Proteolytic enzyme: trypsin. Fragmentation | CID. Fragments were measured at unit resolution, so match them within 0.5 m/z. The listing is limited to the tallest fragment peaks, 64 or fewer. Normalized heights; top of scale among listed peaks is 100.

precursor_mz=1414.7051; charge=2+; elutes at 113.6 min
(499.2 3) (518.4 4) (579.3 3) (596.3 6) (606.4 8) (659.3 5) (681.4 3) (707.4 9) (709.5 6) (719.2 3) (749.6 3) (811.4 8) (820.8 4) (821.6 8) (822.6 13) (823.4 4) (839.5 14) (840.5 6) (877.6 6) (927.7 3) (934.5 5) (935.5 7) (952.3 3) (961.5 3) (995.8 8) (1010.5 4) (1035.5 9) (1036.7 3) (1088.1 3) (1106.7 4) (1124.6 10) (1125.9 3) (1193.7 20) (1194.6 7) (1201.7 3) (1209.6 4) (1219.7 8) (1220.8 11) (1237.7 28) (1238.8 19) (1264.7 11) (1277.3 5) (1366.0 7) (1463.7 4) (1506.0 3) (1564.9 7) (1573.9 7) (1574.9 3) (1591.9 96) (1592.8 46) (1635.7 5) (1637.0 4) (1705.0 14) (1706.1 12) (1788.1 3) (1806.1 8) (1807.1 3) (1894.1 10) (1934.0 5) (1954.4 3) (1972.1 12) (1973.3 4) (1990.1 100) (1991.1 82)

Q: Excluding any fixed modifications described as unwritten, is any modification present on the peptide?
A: Nope.

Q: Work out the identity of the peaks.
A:
- y5, 606.4
- y6, 707.4
- y8, 877.6
- y9, 934.5
- y10, 1035.5
- y12, 1193.7
- y13, 1264.7
- y16, 1591.9
- y17, 1705.0
- y18, 1806.1
- y20, 1990.1
- b7, 839.5
- b10, 1124.6
- b11, 1237.7
- b13, 1463.7
- b14, 1564.9
- b15, 1635.7
- y16-H2O, 1573.9
- y18-H2O, 1788.1
- y20-H2O, 1972.1
- b6-NH3, 709.5
- b7-NH3, 822.6
- b10-H2O, 1106.7
- b11-H2O, 1219.7
- b11-NH3, 1220.8
- b19-H2O, 1934.0
- a7, 811.4
- a11, 1209.6
- b7-NH3+i, 823.4
- b7+i, 840.5
- y12+i, 1194.6
- b11+i, 1238.8
- y16+i, 1592.8
- y17+i, 1706.1
- y18+i, 1807.1
- y20-H2O+i, 1973.3
- y20+i, 1991.1

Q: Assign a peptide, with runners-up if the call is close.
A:
* LYGYDNIPSTLPETAGTTGGLTPYQAK	0.99